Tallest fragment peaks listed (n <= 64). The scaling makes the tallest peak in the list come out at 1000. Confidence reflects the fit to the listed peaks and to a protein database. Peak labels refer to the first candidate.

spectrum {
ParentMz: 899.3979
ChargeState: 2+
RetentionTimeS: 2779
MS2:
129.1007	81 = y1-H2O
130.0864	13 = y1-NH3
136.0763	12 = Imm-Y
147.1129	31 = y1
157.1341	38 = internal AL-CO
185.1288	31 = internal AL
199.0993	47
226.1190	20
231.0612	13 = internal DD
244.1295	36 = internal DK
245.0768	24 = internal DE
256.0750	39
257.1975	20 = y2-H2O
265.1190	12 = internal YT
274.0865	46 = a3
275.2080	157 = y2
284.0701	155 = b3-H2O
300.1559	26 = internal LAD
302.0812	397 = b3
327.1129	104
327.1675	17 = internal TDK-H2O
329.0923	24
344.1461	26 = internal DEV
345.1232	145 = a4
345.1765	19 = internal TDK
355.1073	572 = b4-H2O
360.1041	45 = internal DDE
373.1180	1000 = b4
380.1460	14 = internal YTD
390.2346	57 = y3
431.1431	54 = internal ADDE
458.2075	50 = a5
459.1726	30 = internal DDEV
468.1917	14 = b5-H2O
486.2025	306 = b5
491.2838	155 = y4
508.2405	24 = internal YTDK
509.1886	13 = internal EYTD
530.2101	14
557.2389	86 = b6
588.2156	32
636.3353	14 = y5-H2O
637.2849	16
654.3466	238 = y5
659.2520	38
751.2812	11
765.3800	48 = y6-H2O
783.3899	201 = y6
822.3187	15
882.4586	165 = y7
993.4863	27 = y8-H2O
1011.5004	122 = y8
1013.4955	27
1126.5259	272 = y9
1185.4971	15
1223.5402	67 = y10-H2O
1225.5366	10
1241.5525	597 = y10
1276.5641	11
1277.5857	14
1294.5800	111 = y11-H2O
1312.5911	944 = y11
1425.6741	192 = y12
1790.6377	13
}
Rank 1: C(pyrocam)GTALADDEVEYTDKK
Est. probability: 0.70
Measured neutral mass: 1796.781 Da

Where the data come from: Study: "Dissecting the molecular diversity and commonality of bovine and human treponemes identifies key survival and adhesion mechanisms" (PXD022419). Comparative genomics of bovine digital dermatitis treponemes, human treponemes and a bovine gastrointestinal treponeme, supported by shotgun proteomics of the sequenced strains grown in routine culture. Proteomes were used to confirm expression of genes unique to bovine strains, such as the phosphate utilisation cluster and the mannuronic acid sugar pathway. Conditions of this sample: organism: Treponema phagedenis; material: cell pellet. Digestion was done with trypsin. Analysis was carried out on Q Exactive.